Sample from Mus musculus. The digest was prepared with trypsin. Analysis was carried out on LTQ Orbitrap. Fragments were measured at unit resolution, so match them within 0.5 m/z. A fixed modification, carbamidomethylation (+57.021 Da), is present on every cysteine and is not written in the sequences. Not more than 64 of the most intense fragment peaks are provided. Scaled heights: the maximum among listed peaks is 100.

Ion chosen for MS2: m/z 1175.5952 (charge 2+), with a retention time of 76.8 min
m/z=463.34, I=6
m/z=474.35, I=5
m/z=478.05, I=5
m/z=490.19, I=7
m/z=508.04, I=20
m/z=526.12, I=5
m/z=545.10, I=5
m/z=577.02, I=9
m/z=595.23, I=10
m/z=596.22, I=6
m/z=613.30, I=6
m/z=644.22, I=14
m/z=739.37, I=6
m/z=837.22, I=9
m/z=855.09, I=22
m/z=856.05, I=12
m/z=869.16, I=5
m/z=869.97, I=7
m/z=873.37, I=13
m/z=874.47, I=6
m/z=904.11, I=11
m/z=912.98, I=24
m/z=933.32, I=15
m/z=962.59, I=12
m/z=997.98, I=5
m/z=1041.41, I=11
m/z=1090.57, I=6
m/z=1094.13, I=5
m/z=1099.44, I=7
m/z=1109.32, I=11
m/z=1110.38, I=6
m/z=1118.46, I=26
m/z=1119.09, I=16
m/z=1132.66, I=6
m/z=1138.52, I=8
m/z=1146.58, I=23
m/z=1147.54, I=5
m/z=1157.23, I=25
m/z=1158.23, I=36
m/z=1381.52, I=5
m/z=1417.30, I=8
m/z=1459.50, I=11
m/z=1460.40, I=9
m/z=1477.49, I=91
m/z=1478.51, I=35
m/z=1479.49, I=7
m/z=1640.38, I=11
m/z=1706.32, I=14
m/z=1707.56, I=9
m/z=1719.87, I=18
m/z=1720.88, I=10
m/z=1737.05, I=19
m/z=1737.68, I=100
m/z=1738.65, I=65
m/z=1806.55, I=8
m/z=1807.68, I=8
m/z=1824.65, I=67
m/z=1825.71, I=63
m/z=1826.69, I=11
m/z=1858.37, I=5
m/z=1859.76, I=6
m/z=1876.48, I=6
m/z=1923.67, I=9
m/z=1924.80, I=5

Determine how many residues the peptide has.
Peptide length = 24 residues.

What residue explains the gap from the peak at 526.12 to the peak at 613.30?
The gap is 87.18, which matches serine (S), residue mass 87.03.

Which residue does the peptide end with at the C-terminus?
Lysine, symbol K.

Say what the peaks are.
474.35 [y4] | 545.10 [y5] | 644.22 [y6] | 933.32 [y9] | 1146.58 [y11] | 1477.49 [y14] | 739.37 [y14++] | 1640.38 [y15] | 1737.68 [y16] | 869.16 [y16++] | 1824.65 [y17] | 912.98 [y17++] | 1923.67 [y18] | 962.59 [y18++] | 997.98 [y19++] | 1041.41 [y20++] | 1118.46 [y22++] | 526.12 [b7] | 613.30 [b8] | 873.37 [b10] | 1417.30 [b15] | 1706.32 [b18] | 1876.48 [b20] | 1099.44 [b23++] | 1459.50 [y14-H2O] | 1109.32 [y22-H2O++] | 508.04 [b7-H2O] | 595.23 [b8-H2O] | 855.09 [b10-H2O] | 1859.76 [b20-NH3] | 856.05 [b10-H2O isotope] | 874.47 [b10 isotope] | 1147.54 [y11 isotope] | 1460.40 [y14-H2O isotope] | 1478.51 [y14 isotope] | 1738.65 [y16 isotope] | 1825.71 [y17 isotope] | 1924.80 [y18 isotope]

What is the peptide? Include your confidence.
GGPGSAVSPYPSFNVSSDVAALHK(+6.02) (confidence 99%)

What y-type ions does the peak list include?
y4, y5, y6, y9, y11, y14, y15, y16, y17, y18, y19, y20 and y22.

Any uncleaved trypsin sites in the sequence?
It has none.

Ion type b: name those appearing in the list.
b7, b8, b10, b15, b18, b20 and b23.

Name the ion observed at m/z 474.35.
Ion y4 is the peak at m/z 474.35: the last 4 residues (ALHK), charge 1+.